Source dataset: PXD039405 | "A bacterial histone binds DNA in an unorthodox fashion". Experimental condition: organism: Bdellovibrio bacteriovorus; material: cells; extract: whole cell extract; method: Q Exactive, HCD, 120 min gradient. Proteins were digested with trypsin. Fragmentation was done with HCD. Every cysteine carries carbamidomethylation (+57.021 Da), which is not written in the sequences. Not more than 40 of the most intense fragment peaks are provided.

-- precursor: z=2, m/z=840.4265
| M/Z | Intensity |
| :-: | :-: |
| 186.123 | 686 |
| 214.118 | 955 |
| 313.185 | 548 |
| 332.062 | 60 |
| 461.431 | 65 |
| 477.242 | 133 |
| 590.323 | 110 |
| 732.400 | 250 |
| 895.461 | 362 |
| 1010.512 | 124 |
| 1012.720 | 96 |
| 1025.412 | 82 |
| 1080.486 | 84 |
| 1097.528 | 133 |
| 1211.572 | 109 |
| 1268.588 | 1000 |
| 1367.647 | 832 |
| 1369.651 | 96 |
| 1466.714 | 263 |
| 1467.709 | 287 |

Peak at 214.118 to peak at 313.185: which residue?
The difference is 99.067, which corresponds to valine (V), residue mass 99.068.

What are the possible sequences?
- NVVVGNSDYAALSAGSR (confidence 0.90)

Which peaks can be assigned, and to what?
| m/z | ion |
|---|---|
| 186.12 | a_2+ |
| 214.12 | b_2+ |
| 313.19 | b_3+ |
| 477.24 | y_5+ |
| 590.32 | y_6+ |
| 732.40 | y_8+ |
| 895.46 | y_9+ |
| 1080.49 | y_11-NH3+ |
| 1097.53 | y_11+ |
| 1211.57 | y_12+ |
| 1268.59 | y_13+ |
| 1367.65 | y_14+ |
| 1466.71 | y_15+ |
| 1467.71 | y_15+ iso1 |

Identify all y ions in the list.
y5, y6, y8, y9, y11, y12, y13, y14 and y15.